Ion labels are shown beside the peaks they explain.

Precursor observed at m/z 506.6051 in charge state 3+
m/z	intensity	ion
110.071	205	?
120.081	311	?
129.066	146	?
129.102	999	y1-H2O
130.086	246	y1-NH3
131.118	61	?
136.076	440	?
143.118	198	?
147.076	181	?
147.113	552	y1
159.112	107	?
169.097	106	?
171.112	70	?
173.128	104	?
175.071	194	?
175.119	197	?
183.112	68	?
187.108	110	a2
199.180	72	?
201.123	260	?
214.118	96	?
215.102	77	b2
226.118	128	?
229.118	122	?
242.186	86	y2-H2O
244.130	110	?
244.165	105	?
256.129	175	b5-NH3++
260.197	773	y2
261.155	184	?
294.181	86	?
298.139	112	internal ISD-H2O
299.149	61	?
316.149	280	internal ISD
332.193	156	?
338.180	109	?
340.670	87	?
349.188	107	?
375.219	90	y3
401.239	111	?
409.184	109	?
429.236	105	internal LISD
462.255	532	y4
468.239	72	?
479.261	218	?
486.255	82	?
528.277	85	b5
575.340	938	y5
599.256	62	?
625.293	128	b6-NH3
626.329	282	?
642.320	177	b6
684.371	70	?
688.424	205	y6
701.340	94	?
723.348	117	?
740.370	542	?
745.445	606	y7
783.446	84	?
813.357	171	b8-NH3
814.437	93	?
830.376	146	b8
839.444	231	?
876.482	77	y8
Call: VDKNANMGLISDIK
Certainty: uncertain, 50%
Competing matches: VDKNANMGIISDIK (uncertain, 50%)
Mass alone cannot separate the I and L versions.
Another precursor seems to contribute: SSVNFFANK, charge 2, m/z 507.26; its peaks: b2 175.071, y2 261.155, y3 332.193, y4 479.261, y5 626.329, y6 740.370, y7 839.444

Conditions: The biological source of the sample is Maribacter sp. MAR_2009_72. The sample was digested using trypsin. MS/MS on Q Exactive HF, fragmentation by HCD.